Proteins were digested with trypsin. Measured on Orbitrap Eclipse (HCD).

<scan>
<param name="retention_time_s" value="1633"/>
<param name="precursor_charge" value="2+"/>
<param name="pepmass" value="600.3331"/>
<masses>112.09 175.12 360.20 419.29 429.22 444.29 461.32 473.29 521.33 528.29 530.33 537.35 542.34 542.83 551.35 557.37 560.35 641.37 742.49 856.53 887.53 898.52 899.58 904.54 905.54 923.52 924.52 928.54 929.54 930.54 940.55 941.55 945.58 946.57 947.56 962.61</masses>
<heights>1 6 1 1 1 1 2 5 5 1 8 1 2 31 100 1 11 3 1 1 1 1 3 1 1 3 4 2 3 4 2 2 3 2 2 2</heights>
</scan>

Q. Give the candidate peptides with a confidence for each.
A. [+304.2071]-RIVS[+79.9663]NAR
Match probability: 99%

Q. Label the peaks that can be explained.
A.
- 175.12: y1
- 360.20: y3
- 461.32: b1
- 429.22: y4-H3PO4
- 528.29: y5-H3PO4
- 641.37: y6-H3PO4
- 557.37: b2-NH3
- 742.49: b4-H3PO4
- 856.53: b5-H3PO4
- 551.35: p-H3PO4++
- 112.09: imm. R-NH3

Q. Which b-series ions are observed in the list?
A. b1.

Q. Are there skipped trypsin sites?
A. 1 missed, following R1.

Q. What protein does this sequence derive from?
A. Serine esterase, putative (PF3D7_1116100, C6S3F2), residues 69 to 75.

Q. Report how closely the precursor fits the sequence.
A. Error in ppm: +0.7 (calculated m/z 600.3327).